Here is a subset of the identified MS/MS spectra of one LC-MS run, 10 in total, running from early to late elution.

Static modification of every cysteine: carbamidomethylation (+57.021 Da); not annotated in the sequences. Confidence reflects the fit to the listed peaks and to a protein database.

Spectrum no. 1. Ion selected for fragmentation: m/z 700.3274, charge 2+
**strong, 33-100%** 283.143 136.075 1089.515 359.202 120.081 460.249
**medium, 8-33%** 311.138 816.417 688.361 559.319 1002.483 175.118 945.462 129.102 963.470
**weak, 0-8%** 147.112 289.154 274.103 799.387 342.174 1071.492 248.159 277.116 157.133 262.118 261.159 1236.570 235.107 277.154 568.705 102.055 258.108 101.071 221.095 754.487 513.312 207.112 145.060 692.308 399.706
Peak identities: 101.071 [imm. Q] | 102.055 [imm. E] | 120.081 [imm. F] | 136.075 [imm. Y] | 145.060 [int SG] | 175.118 [y1] | 207.112 [int FS-CO] | 235.107 [int FS] | 258.108 [int EQ] | 274.103 [int SGE] | 283.143 [a2] | 311.138 [b2] | 342.174 [y3-NH3] | 359.202 [y3] | 399.706 [y7-H2O^2] | 460.249 [y4] | 559.319 [y5] | 688.361 [y6] | 799.387 [y7-NH3] | 816.417 [y7] | 945.462 [y8] | 1002.483 [y9] | 1089.515 [y10]
Putative peptide: YFSGEQEVTPSR (99%)
Modified residues: none; Molecular formula: C61H90N16O22

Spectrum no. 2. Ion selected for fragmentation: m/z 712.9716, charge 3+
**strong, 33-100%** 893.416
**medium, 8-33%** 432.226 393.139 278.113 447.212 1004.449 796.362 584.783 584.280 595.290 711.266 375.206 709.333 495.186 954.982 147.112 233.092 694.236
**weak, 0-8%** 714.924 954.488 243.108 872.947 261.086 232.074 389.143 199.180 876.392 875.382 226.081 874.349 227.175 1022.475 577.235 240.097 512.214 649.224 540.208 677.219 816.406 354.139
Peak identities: 147.112 [y1] | 243.108 [int NQ] | 261.086 [b2-NH3] | 278.113 [b2] | 375.206 [y3] | 393.139 [b3] | 432.226 [y4] | 447.212 [y8^2] | 512.214 [a4] | 540.208 [b4] | 595.290 [y5] | 709.333 [y6] | 711.266 [b6] | 796.362 [y7] | 876.392 [y8-NH3] | 893.416 [y8] | 1004.449 [y9-NH3]
Putative peptide: YNDFGNYNQQPSNYGPMK (99%)
Modified residues: none; Molecular formula: C94H129N25O31S

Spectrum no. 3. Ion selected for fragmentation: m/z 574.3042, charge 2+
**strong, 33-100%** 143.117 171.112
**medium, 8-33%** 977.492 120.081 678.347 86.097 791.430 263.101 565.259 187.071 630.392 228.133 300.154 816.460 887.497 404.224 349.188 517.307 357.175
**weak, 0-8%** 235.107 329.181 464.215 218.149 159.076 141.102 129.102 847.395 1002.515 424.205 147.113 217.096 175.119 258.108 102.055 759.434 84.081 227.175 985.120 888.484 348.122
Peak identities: 84.081 [imm. K-NH3] | 86.097 [imm. L/I] | 102.055 [imm. E] | 129.102 [y1-H2O] | 143.117 [a2] | 147.113 [y1] | 159.076 [int GE-CO] | 171.112 [b2] | 187.071 [int GE] | 218.149 [y2] | 227.175 [int II] | 228.133 [b3] | 300.154 [int GEI] | 329.181 [a4] | 348.122 [int TDM] | 349.188 [y3] | 357.175 [b4] | 464.215 [y4] | 565.259 [y5] | 678.347 [y6] | 791.430 [y7] | 977.492 [y9]
Putative peptide: AVGEIITDMAK (99%)
Modified residues: none; Molecular formula: C49H86N12O17S

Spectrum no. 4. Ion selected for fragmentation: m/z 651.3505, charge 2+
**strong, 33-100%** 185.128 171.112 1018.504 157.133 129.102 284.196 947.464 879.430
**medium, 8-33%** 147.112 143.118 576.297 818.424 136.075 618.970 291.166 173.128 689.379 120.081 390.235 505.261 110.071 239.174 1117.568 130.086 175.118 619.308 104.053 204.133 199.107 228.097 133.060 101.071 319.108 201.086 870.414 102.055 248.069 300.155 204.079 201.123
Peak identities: 102.055 [imm. E] | 129.102 [y1-H2O] | 130.086 [y1-NH3] | 143.118 [int AV-CO] | 147.112 [y1] | 157.133 [a2] | 171.112 [int AV] | 185.128 [b2] | 201.086 [int AE] | 204.133 [y2] | 284.196 [b3] | 291.166 [y3] | 300.155 [int VAE] | 390.235 [y4] | 505.261 [y5] | 576.297 [y6] | 689.379 [y7] | 818.424 [y8] | 947.464 [y9] | 1018.504 [y10] | 1117.568 [y11]
Putative peptide: LAVAEELADVSGK (99%)
Modified residues: none; Molecular formula: C56H96N14O21

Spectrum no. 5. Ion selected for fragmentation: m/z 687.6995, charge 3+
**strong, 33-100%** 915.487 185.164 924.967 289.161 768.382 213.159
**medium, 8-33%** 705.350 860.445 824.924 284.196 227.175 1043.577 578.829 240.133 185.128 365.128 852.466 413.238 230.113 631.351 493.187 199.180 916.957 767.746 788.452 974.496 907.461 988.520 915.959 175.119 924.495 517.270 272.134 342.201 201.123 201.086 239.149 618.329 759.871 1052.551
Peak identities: 175.119 [y1] | 185.128 [int AL] | 185.164 [a2] | 201.086 [int EA] | 201.123 [int IS] | 213.159 [b2] | 272.134 [y2-NH3] | 289.161 [y2] | 342.201 [b3] | 365.128 [int CGF] | 413.238 [b4] | 493.187 [int CGFQ] | 517.270 [y4] | 705.350 [y6] | 759.871 [y13-NH3^2] | 768.382 [y13^2] | 824.924 [y14^2] | 860.445 [y15^2] | 915.487 [y8] | 915.959 [y16-H2O^2] | 924.967 [y16^2] | 974.496 [y17^2] | 1043.577 [y9]
Putative peptide: LVEALCGFQKPISTLDNR (99%)
Modified residues: only the fixed ones; Molecular formula: C90H149N25O28S

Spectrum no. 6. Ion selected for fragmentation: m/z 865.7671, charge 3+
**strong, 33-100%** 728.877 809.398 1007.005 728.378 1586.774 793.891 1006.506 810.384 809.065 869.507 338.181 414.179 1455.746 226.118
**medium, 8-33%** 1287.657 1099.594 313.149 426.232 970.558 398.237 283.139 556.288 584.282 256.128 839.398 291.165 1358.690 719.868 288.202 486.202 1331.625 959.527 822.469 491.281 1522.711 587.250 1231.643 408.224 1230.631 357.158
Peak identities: 226.118 [int PGA] | 256.128 [int PSA] | 283.139 [int PGAG] | 291.165 [y3] | 313.149 [int PSAG] | 357.158 [int AGMP] | 414.179 [int PGAGM] | 426.232 [int PSAGI] | 491.281 [y5] | 556.288 [a7] | 584.282 [b7] | 793.891 [y16^2] | 809.065 [y26^3] | 809.398 [y26^3 iso1] | 822.469 [y8] | 839.398 [b10] | 959.527 [y9] | 1006.506 [y21^2] | 1007.005 [y21^2 iso1] | 1586.774 [y16]
Putative peptide: GLPGAGMPSAGIPSAGGEEHAFLTVGSK (90%)
Modified residues: none; Molecular formula: C113H179N31O37S
Likely co-fragmented peptide: SSVPAGMETPELIELR (2+, m/z 864.95): 288.202 [y2] | 869.507 [y7] | 970.558 [y8] | 1099.594 [y9] | 1230.631 [y10] | 1287.657 [y11] | 1358.690 [y12] | 1455.746 [y13]

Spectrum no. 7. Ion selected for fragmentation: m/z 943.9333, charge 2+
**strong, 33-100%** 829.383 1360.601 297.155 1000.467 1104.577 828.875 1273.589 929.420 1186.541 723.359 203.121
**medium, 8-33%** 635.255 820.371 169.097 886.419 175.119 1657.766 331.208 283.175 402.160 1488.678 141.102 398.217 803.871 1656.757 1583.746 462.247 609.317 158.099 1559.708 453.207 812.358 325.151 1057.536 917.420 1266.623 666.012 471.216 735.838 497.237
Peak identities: 141.102 [int PA-CO] | 169.097 [int PA] | 175.119 [y1] | 203.121 [a2] | 297.155 [int PAQ] | 331.208 [y3] | 462.247 [y4] | 471.216 [int PAQSS] | 609.317 [y5] | 723.359 [y6] | 735.838 [y12-H2O^2] | 820.371 [y14-NH3^2] | 828.875 [y14^2] | 829.383 [y14^2 iso1] | 886.419 [y7] | 1000.467 [y8] | 1186.541 [y9] | 1273.589 [y10] | 1360.601 [y11] | 1488.678 [y12] | 1559.708 [y13] | 1656.757 [y14] | 1657.766 [y14 iso1]
Putative peptide: MVPAQSSWNYNFMGVR (99%)
Modified residues: none; Molecular formula: C84H123N23O23S2

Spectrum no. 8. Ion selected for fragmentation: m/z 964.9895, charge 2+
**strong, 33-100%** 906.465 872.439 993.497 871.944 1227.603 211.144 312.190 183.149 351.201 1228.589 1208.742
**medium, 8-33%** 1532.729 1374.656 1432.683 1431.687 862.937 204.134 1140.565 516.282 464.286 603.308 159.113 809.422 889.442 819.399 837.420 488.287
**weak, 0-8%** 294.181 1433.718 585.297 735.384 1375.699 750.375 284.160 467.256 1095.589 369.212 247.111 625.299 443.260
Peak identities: 159.113 [a2] | 183.149 [int PL-CO] | 204.134 [y2] | 211.144 [int PL] | 284.160 [b3] | 294.181 [int PLT-H2O] | 312.190 [int PLT] | 351.201 [y3] | 369.212 [int PLTG] | 464.286 [y4] | 516.282 [int PLTGF] | 603.308 [int PLTGFS] | 862.937 [y17-H2O^2] | 871.944 [y17^2] | 872.439 [y17^2 iso1] | 889.442 [y9-NH3] | 906.465 [y9] | 993.497 [y10] | 1140.565 [y11] | 1227.603 [y12] | 1374.656 [y13] | 1431.687 [y14] | 1432.683 [y14 iso1] | 1532.729 [y15]
Putative peptide: SVPLTGFSFSPGNSSLFGK (99%)
Modified residues: none; Molecular formula: C89H133N21O27

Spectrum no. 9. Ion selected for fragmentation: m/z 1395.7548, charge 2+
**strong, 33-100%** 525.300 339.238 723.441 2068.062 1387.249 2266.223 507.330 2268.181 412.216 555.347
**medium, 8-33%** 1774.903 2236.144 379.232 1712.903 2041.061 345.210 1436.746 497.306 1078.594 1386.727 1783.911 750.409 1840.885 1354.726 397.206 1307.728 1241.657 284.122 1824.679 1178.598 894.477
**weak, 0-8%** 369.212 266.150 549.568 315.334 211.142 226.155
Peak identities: 211.142 [int IP] | 226.155 [b2] | 266.150 [int PAP] | 284.122 [int PAD] | 339.238 [int PLK] | 345.210 [y3] | 379.232 [int IPAP] | 397.206 [int PADI] | 412.216 [b4] | 497.306 [a5] | 507.330 [int PAPLK] | 525.300 [b5] | 555.347 [y5] | 723.441 [y7] | 750.409 [b7] | 894.477 [b9] | 1078.594 [b11] | 1241.657 [b12] | 1307.728 [y13] | 1354.726 [b13] | 1386.727 [p-H2O^2] | 1387.249 [p-NH3^2] | 1436.746 [y14] | 1712.903 [y16] | 2041.061 [y20] | 2068.062 [b20] | 2236.144 [b22] | 2266.223 [y22]
Putative peptide: KPADIPQGSLAYLEQASANIPAPLKPT (90%)
Modified residues: none; Molecular formula: C126H204N32O39

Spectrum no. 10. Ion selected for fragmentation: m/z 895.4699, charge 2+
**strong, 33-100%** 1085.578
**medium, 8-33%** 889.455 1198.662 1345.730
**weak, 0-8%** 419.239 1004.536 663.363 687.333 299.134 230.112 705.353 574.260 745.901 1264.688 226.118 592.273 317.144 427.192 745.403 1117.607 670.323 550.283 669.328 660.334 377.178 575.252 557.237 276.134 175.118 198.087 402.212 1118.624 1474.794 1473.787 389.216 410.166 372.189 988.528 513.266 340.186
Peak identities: 175.118 [y1] | 198.087 [b3-H2O] | 230.112 [int TQ] | 276.134 [int QF] | 299.134 [b4-H2O] | 317.144 [b4] | 340.186 [int PEL] | 377.178 [int TQF] | 389.216 [int QFL] | 402.212 [y3-NH3] | 419.239 [y3] | 427.192 [b5-H2O] | 550.283 [y4] | 574.260 [b6-H2O] | 592.273 [b6] | 663.363 [y5] | 705.353 [b7] | 889.455 [y7] | 988.528 [y8] | 1085.578 [y9] | 1198.662 [y10] | 1345.730 [y11] | 1473.787 [y12] | 1474.794 [y12 iso1]
Putative peptide: GSATQFLPVPELMPFR (99%)
Modified residues: none; Molecular formula: C83H128N20O22S

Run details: Sample origin: Homo sapiens. The sample: strain: K562; treatment: none (nuclear proteome); extract: nuclear extract, FASP digest; method: label-free, SAX fractionation; fraction: SAX pH 8. Peptide fragmentation: HCD.